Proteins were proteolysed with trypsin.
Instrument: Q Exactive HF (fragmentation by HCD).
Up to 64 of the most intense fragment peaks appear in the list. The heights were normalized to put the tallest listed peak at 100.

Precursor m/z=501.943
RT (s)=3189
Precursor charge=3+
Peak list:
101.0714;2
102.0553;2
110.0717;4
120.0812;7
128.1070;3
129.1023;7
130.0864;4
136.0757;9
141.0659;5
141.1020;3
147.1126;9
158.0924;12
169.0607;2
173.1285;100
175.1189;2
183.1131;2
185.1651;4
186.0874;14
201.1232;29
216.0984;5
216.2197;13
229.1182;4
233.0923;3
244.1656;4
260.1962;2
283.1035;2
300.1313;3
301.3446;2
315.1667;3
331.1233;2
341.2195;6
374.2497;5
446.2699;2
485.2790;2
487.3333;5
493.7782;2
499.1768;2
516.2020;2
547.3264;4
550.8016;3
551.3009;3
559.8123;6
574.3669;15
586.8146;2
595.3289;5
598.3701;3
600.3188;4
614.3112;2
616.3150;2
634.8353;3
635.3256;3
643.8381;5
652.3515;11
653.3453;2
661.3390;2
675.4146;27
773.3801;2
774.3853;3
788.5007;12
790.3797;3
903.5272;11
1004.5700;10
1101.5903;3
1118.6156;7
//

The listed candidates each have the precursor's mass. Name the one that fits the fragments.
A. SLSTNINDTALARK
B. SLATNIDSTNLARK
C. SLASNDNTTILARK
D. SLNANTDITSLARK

D; SLNANTDITSLARK. Ion types: b and y; matched: 5 for A, 5 for B, 5 for C and 14 for D.

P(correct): 99%
What each peak is:
173.1285 → a2
201.1232 → b2
675.4146 → y6
574.3669 → y5
186.0874 → int. NA
788.5007 → y7
158.0924 → int. NA-CO
903.5272 → y8
652.3515 → y12^2+
1004.5700 → y9
147.1126 → y1
1118.6156 → y10
129.1023 → y1-H2O
559.8123 → y10^2+
643.8381 → y12-NH3^2+
374.2497 → y3
595.3289 → y11^2+
216.0984 → int. NT
487.3333 → y4
130.0864 → y1-NH3
229.1182 → int. DI
315.1667 → b3
1101.5903 → y10-NH3
551.3009 → y10-NH3^2+
300.1313 → int. NAN
550.8016 → y10-H2O^2+
331.1233 → int. NTD
183.1131 → b2-H2O
586.8146 → y11-NH3^2+